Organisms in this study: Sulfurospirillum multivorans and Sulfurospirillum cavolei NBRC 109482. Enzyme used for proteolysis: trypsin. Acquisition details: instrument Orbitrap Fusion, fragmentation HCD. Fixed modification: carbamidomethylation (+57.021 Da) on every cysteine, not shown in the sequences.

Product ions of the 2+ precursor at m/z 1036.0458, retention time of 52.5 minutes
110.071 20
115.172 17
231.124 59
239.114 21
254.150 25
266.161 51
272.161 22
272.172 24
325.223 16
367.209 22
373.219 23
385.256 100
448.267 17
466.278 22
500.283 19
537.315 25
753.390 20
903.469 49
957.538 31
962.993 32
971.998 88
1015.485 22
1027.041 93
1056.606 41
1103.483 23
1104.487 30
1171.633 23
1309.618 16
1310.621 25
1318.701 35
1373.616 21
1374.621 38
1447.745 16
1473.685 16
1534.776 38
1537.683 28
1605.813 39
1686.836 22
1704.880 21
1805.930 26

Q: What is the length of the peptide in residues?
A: 18 residues.

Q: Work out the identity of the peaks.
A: 385.256 (y(3)) | 1027.041 (prec-18^2) | 971.998 (y(17)^2) | 266.161 (b(2)) | 903.469 (y(16)^2) | 1056.606 (y(9)) | 1605.813 (y(14)) | 1534.776 (y(13)) | 1318.701 (y(11)) | 962.993 (y(17)-18^2) | 957.538 (y(8)) | 1805.930 (y(16)) | 537.315 (b(5)) | 272.172 (y(2)) | 1171.633 (y(10)) | 367.209 (b(3)) | 466.278 (b(4)) | 1015.485 (b(9)) | 1686.836 (b(15)) | 239.114 (int(HT)) | 1704.880 (y(15)) | 110.071 (Imm-H) | 753.390 (b(7)) | 500.283 (y(4)) | 448.267 (b(4)-18) | 1447.745 (y(12))

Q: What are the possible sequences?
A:
1. KHTVASEFDVSKLEDLPR [0.99]
Likely co-fragmented peptide: IGTVYYGNVEYYM(+15.99)QPTR (2+), giving 272.161 (b(3)) | 373.219 (y(3)) | 1103.483 (y(8)) | 1373.616 (y(11))